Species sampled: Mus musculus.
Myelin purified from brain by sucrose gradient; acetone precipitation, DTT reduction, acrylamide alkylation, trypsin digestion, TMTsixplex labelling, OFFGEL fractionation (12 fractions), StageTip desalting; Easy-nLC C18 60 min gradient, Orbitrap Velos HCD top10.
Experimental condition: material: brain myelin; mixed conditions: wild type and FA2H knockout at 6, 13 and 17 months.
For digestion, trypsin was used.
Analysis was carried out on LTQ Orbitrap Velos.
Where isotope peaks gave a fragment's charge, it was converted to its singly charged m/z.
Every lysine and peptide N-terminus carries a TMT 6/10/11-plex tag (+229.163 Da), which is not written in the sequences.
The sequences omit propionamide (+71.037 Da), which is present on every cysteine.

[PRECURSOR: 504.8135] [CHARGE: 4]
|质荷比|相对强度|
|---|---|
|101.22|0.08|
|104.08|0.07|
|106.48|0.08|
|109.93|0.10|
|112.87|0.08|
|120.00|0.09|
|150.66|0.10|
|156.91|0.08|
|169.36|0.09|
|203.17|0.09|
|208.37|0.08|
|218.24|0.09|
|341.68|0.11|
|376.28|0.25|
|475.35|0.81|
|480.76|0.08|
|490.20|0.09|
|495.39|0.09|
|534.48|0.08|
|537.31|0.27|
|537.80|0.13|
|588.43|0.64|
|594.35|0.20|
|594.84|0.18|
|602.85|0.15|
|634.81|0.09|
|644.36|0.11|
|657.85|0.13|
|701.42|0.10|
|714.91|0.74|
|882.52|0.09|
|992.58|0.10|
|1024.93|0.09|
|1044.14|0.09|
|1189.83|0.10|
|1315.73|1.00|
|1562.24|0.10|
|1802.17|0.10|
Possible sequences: {"IKEEDNQLIVK": "very strong, 99%"}
Modified residues: only the fixed ones | Elemental formula: C82[13C]12H161N18[15N]3O26 | Share of listed intensity explained: 53% | Cleavages seen: 5 of 10 | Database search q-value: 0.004 | Organism: Mus musculus | Precursor neutral mass: 2015.225 Da
Peaks accounted for:
- b7, 1315.73
- y2, 475.35
- b8²⁺, 714.91
- y3, 588.43
- b5²⁺, 537.31
- y1, 376.28